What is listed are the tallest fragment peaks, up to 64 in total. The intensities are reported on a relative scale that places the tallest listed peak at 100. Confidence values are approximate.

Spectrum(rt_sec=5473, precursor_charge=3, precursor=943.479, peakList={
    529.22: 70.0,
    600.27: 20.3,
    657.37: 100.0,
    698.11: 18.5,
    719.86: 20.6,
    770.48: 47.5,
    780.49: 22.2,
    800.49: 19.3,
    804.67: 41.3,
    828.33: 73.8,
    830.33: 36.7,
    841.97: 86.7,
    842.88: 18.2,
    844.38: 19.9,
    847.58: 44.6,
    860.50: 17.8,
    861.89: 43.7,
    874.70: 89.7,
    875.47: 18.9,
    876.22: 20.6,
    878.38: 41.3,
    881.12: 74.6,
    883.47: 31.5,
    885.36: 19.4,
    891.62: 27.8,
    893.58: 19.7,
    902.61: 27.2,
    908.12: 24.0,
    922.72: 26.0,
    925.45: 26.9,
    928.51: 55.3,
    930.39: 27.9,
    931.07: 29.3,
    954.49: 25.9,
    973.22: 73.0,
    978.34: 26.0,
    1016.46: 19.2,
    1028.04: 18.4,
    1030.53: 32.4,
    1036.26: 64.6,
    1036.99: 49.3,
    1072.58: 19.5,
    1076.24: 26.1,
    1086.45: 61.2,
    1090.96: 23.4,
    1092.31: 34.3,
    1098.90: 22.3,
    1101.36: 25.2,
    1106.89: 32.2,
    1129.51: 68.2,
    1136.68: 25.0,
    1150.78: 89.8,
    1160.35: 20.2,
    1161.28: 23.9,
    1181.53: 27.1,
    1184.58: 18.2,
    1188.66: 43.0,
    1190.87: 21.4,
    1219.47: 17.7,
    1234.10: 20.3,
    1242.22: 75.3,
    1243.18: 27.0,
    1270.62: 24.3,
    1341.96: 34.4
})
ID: LQDAGYIIVGNIGDQWSDILGAPEGAR
Estimated confidence: probable, 90%
Modifications: none; Theoretical neutral mass: 2827.4141 Da; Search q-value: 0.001
Ions assigned:
  529.22 y5
  600.27 y6 +A
  657.37 y7 +G
  770.48 y8 +L
  883.47 y9 +I
  928.51 y18++
  978.34 y19++ +V
  1090.96 y21++ +II
  1030.53 b10
  1086.45 b20++
  1150.78 b22++ +GA

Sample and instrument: Digested with trypsin. The fragments were produced by CID. MS2 resolution: low (0.5 m/z tolerance).